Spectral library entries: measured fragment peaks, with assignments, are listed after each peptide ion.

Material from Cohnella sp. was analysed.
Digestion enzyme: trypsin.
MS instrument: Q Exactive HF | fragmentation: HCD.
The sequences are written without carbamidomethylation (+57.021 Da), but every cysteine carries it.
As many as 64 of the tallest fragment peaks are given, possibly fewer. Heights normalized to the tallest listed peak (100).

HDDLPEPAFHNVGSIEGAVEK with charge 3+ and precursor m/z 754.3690
110.072 100 imm(H)
120.081 19 imm(F)
129.102 19 y1-18
130.086 13 y1-17
136.076 15
147.114 28 y1
171.113 13 internal-AV
175.120 26
210.026 27
215.139 10
227.102 11 internal-PE
239.041 41
240.097 15 internal-EGA-18
253.094 36 b2
258.108 24 internal-EGA
258.144 15 y2-18
276.156 17 y2
303.499 20
368.120 24 b3
453.208 13 a4
481.205 36 b4
503.283 14 y5
580.262 15 b10(2+)
620.318 22 y12(2+)
637.288 32 b11(2+)
637.781 20
654.329 24
686.816 17 b12(2+)
707.300 21 b6
745.369 16
745.858 20
748.365 20 prec-18(3+)
758.385 11
760.395 20
760.901 21
777.900 37 y15(2+)
785.433 11
810.427 13
867.452 29
875.396 10 b8
889.466 38 y9
890.452 11
890.949 34 y17(2+)
891.938 13
939.932 10
940.427 13
943.930 15 b18(2+)
945.480 20
945.999 44
947.474 14
948.463 10
988.509 20
993.968 10
994.464 15 a9
1002.532 20
1005.495 19
1022.474 22 b9
1023.457 12
1058.532 20
1059.549 10
1062.508 14 y20(2+)
1088.535 11
1102.574 24 y11
1106.531 12
ID confidence: confident

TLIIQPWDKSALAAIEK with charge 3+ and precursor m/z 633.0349
101.072 15 imm(Q)
102.055 2 imm(E)
110.072 2
120.081 6
128.107 6
129.103 10 y1-18
130.065 2
130.086 4 y1-17
131.118 3
136.076 6
143.118 3
147.113 9 y1
169.134 3
175.120 4
185.129 2 internal-AL
187.145 100 a2
197.128 3 b2-18
199.181 15 internal-LI-28
215.139 52 b2
216.482 4
225.125 2
227.176 9 internal-LI
240.136 2
241.192 6
242.150 10 internal-IQ
258.146 4 y2-18
269.186 3
276.155 7 y2
284.140 3 internal-PW
303.518 5
328.223 9 b3
355.234 8 internal-IIQ
389.239 3 y3
399.167 4 internal-PWD
460.276 3 y4
527.267 2
531.317 5 y5
616.336 3 y11(2+)
624.358 4
644.402 2 y6
655.855 2 y12-18(2+)
664.866 43 y12(2+)
719.888 12 y13-18(2+)
720.385 26 y13-17(2+)
728.897 3 y13(2+)
729.392 4 y13(2+) M+1
785.436 13 y14(2+)
788.437 5
802.471 5 y8
836.442 2
838.458 2
841.981 29 y15(2+)
925.500 3
930.562 4 y9
940.486 2
996.539 4
997.528 3
1026.558 2
1045.590 3 y10
1053.574 3
1059.531 2
1182.602 2
1231.671 2 y11
1328.717 17 y12
ID confidence: confident

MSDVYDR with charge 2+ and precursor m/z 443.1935
101.072 7
102.055 10
104.053 52 imm(M)
110.072 100
115.087 18
120.081 22
129.103 53
130.087 33
133.043 6
133.061 7
136.076 53 imm(Y)
143.082 17
146.064 10
147.113 40
155.082 5
158.093 5 y1-17
159.077 6
169.098 7
175.120 35 y1
187.109 9
191.085 22 a2
197.129 9
207.113 8
216.411 7
219.079 9 b2
231.115 12
235.107 10
241.119 19
244.167 8
246.182 7
255.116 12
262.142 6
274.189 5
301.131 9
303.502 9
315.202 16
319.176 5
334.109 5 b3
341.219 38
354.156 10
362.161 12
372.168 8
382.835 7
383.170 6
399.187 10
400.164 6
440.288 5
453.209 15 y3
454.187 17
454.521 13
478.207 7
481.235 6
509.227 12
543.317 7
552.280 19 y4
577.277 9
595.308 7
637.341 13
650.323 8
667.306 30 y5
672.358 6
680.777 6
743.398 12
754.339 55 y6
ID confidence: confident

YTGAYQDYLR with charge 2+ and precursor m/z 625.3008
101.072 7 imm(Q)
102.056 30
110.072 11
120.081 11
129.103 24
130.087 8
136.076 95 imm(Y)
147.113 14
159.077 6
160.043 6
175.120 31 y1
178.054 23
185.092 16
192.102 39
210.026 14
213.161 7
228.099 7
230.114 8 internal-TGA
237.124 49 a2
246.110 9
247.107 9 b2-18
265.119 16 b2
292.131 6 internal-GAY
303.524 14
304.129 14 b3-18
311.137 8
322.140 7 b3
329.147 14
365.185 6
393.226 9
412.183 9
430.196 6
451.270 13 y3
481.769 7
511.288 6
523.218 6
535.783 10
541.225 12
559.234 7
566.296 15 y4
598.807 6
599.307 6
607.811 13
608.298 11
616.311 16
616.811 16
617.326 14
672.408 10
674.400 100
677.326 6 y5-17
694.352 22 y5
803.443 25
804.456 10
807.400 8
857.415 29 y6
884.518 7
904.491 33
928.458 10 y7
938.526 8
985.476 60 y8
1005.541 15
1086.526 13 y9
1131.543 6
1149.556 6
ID confidence: confident

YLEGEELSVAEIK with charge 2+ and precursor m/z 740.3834
102.056 4 imm(E)
110.072 1
120.081 2
129.103 4 y1-18
130.086 2 y1-17
131.118 2
133.729 2
136.076 63 imm(Y)
143.118 2 internal-VA-28
147.113 8 y1
169.061 2 internal-EG-18
171.114 2 internal-VA
175.120 2
186.088 2
187.072 3 internal-EG
215.140 5 internal-LE-28
241.083 2 internal-EE-18
243.134 7 internal-LE
249.160 100 a2
259.093 2 internal-EE
260.197 9 y2
274.124 3
277.155 42 b2
298.104 4 internal-EGE-18
300.155 2 internal-LEG
316.114 5 internal-EGE
371.230 3 y3-18
387.188 2 internal-SVAE
389.240 4 y3
406.198 7 b3
427.146 5
429.199 2 internal-LEGE
445.153 2
460.277 15 y4
463.220 2 b4
482.264 2
500.276 2 y9-18(2+)
540.227 3
558.238 2
559.346 6 y5
564.271 2
609.251 2
627.262 2
646.379 21 y6
708.320 2
721.304 2 b6
731.384 2 prec-18(2+)
731.883 2 prec-18(2+) M+1
759.462 13 y7
797.369 3
815.378 2
834.508 2
870.500 2 y8-18
874.385 2
888.506 15 y8
926.408 2
944.426 2
1017.548 6 y9
1057.514 2
1074.570 33 y10
1185.599 8 y11-18
1203.613 45 y11
1316.700 4 y12
1317.679 2
ID confidence: confident

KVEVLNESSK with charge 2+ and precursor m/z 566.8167
101.072 6
101.108 7 a1
110.072 7
117.103 3
129.103 100 y1-18
130.087 10 y1-17
136.076 9
145.097 17
147.113 15 y1
157.134 6
159.077 3
173.093 15
175.119 10
178.054 6
183.150 8
185.130 5
201.125 5
202.083 7
209.094 3
210.026 5
210.161 3 b2-18
211.146 4 b2-17
226.119 4
228.137 4
228.172 6 b2
229.119 4
234.146 5 y2
246.157 3
248.162 9
290.147 3
303.527 5
321.179 6 y3
356.113 5
388.235 5
411.224 8
450.220 4 y4
475.229 3
517.274 12
549.292 4
557.291 5
557.799 12
558.302 18 prec-17(2+)
558.794 12
564.264 5 y5
645.330 19
646.345 7
650.263 6
664.376 8
677.347 12 y6
758.410 9 y7-18
776.416 11 y7
779.300 8
832.431 3
844.409 4
872.471 4
887.448 6 y8-18
892.389 20
905.456 38 y8
939.430 8
949.436 8
959.487 13
1004.532 21 y9
1005.498 14
1020.478 4
ID confidence: confident